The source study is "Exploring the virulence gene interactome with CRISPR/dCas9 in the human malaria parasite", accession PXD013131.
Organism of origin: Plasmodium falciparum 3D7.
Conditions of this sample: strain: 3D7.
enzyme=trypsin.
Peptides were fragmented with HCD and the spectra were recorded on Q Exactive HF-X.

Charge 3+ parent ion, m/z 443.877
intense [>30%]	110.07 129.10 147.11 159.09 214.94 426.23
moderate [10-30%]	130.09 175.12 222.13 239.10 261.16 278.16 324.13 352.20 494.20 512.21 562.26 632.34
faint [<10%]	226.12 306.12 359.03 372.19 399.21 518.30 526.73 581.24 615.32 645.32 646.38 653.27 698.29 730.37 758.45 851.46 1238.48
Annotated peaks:
- 110.07: H immonium
- 129.10: y1-H2O+
- 130.09: y1-NH3+
- 147.11: y1+
- 159.09: W immonium
- 261.16: y2+
- 306.12: b3-H2O+
- 324.13: b3+
- 372.19: y3-H2O+
- 494.20: b5-H2O+
- 512.21: b5+
- 518.30: y4+
- 526.73: b9-NH3++
- 615.32: y5-NH3+
- 632.34: y5+
- 698.29: b6+
Rank 1: HGESTWNKENK
Probability: 0.99
Molecular formula: C56H84N18O20
Matched intensity: 64%
Bonds covered: 6 of 10
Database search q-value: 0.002
Protein: Phosphoglycerate mutase (PF3D7_1120100, Q8IIG6)
Measured neutral mass: 1328.609 Da